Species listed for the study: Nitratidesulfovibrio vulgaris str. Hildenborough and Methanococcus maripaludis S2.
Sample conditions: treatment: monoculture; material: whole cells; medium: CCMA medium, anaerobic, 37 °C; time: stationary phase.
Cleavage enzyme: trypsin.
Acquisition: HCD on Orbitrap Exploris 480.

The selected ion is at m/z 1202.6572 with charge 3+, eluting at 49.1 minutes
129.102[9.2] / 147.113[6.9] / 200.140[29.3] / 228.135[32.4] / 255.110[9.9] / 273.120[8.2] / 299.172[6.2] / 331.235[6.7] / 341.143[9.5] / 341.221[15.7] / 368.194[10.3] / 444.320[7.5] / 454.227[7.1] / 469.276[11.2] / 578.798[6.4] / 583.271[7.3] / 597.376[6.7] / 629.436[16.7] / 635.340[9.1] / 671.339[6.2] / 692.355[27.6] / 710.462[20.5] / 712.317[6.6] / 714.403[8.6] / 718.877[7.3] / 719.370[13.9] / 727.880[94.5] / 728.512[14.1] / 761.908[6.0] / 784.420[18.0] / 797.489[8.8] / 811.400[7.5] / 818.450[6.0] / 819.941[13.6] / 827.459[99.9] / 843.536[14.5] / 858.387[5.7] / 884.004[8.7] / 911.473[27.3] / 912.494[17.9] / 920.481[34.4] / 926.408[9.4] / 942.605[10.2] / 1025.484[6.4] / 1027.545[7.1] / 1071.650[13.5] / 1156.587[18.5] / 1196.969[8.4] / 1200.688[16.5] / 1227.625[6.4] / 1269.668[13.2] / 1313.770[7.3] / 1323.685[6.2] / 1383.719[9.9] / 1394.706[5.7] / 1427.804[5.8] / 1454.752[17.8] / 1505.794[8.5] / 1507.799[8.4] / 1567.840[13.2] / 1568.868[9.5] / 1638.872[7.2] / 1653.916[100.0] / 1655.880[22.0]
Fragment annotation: 1653.916 y15 | 827.459 y15²⁺ | 727.880 b13²⁺ | 920.481 b17²⁺ | 228.135 b2 | 200.140 a2 | 692.355 b12²⁺ | 911.473 b17-H2O²⁺ | 710.462 b6 | 1156.587 b10 | 784.420 b14²⁺ | 1454.752 b13 | 629.436 y6 | 1200.688 y11 | 341.221 b3 | 843.536 y8 | 728.512 y7 | 719.370 b13-NH3²⁺ | 819.941 b15²⁺ | 1071.650 y10 | 1567.840 b14 | 1269.668 b11 | 469.276 b4 | 942.605 y9 | 255.110 internal ANS-H2O | 1383.719 b12 | 129.102 y1-H2O | 635.340 b11²⁺ | 797.489 b7 | 884.004 y16²⁺ | 714.403 y13²⁺ | 1196.969 precursor-NH3³⁺ | 273.120 internal ANS | 444.320 y4 | 583.271 internal PENLE | 718.877 b13-H2O²⁺ | 1313.770 y12 | 1638.872 b15 | 1027.545 b9 | 454.227 internal IPEN | 147.113 y1 | 331.235 y3 | 597.376 b5 | 712.317 internal PENLEE | 578.798 b10²⁺ | 299.172 internal LNA | 1323.685 b24-H2O²⁺ | 818.450 y15-H2O²⁺ | 1427.804 y13
Assignment: NILQKLSDDELNAIANSIPENLEEVDVGKLAIK
Posterior probability: 0.99
Mods: none
Formula: C157H265N41O55
Monoisotopic mass: 3604.9200 Da
Intensity explained: 86%
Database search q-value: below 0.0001